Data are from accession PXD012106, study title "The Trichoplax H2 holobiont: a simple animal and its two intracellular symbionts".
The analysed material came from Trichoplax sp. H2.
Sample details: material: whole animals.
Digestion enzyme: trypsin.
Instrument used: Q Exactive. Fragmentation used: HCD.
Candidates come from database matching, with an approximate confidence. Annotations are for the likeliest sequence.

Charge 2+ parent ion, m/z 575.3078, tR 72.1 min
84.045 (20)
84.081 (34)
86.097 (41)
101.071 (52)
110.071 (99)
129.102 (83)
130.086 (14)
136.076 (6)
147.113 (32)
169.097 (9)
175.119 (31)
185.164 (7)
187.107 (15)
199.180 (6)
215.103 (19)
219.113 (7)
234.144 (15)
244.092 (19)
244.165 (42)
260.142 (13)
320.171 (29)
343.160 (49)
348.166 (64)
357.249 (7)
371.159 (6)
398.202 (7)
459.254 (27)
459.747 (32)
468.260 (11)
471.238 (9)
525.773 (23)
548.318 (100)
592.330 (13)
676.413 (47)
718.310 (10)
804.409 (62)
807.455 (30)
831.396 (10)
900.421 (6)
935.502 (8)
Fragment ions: 84.045 [immonium Q-NH3] | 84.081 [immonium K-NH3] | 86.097 [immonium L/I] | 101.071 [immonium Q] | 136.076 [immonium Y] | 175.119 [y1] | 187.107 [a2] | 215.103 [b2] | 343.160 [b3] | 459.747 [y7-NH3++] | 468.260 [y7++] | 525.773 [y8++] | 548.318 [y4] | 676.413 [y5] | 807.455 [y6]
ID: VDQMKPYLR (confident)
PTMs: none | Formula: C51H84N14O14S | Backbone bonds with an ion: 6 of 8 | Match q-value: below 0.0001